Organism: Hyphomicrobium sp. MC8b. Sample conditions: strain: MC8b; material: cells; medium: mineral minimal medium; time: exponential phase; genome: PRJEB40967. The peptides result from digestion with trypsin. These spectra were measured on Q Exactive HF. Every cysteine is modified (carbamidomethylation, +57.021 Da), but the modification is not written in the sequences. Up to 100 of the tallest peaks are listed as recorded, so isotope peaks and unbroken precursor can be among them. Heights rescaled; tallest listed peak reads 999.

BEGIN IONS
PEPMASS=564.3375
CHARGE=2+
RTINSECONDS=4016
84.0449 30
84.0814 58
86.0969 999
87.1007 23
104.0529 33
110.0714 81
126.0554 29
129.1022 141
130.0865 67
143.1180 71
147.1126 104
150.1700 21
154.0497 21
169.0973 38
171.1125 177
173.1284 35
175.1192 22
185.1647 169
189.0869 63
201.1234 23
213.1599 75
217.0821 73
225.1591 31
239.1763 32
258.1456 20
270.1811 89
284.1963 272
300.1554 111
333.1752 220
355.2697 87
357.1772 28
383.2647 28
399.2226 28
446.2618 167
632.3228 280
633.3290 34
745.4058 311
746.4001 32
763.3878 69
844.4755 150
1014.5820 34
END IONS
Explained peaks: y1 +K at 147.1126, y3 +GE at 333.1752, y4 +I at 446.2618, y6 +GE at 632.3228, y7 +I at 745.4058, y8 +V at 844.4755, y10 +GL at 1014.5820, b2 +LG at 171.1125, b3 +L at 284.1963, b4 +V at 383.2647, y1-H2O at 129.1022, y1-NH3 at 130.0865, y2-H2O at 258.1456, a2 at 143.1180, a4 at 355.2697, int. LV-CO at 185.1647, int. LV at 213.1599, int. GLV at 270.1811, int. IGE at 300.1554, int. GEIG at 357.1772, int. VIGE at 399.2226, imm E-H2O at 84.0449, imm K-NH3 at 84.0814, imm L/I at 86.0969, imm L/I 13C at 87.1007, y6 13C at 633.3290
Candidates, best first:
1. LGLVIGEIGEK (confidence 0.99)
Modifications: none
Formula: C51H90N12O16
Intensity explained: 86%
Cleavages seen: 8 of 10
Observed mass: 1126.660 Da